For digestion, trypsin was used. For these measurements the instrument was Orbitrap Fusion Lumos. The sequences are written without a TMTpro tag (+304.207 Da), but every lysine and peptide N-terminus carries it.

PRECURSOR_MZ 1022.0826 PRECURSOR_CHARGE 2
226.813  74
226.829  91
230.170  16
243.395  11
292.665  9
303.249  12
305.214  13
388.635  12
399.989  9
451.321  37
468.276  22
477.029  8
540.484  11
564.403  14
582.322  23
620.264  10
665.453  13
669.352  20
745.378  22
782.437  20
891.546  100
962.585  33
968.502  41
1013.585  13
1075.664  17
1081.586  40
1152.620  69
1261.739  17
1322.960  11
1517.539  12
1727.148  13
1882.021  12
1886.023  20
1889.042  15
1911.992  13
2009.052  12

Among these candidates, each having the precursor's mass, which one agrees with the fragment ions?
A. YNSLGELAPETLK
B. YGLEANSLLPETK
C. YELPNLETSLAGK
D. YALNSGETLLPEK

A; YNSLGELAPETLK. b and y ions with a match: 14 for A, 4 for B, 2 for C and 2 for D.

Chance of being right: 0.99
Annotation: [(451.32, "y1+"), (564.40, "y2+"), (665.45, "y3+"), (891.55, "y5+"), (962.59, "y6+"), (1075.66, "y7+"), (1261.74, "y9+"), (468.28, "b1+"), (582.32, "b2+"), (669.35, "b3+"), (782.44, "b4+"), (968.50, "b6+"), (1081.59, "b7+"), (1152.62, "b8+"), (305.21, "cleaved tag")]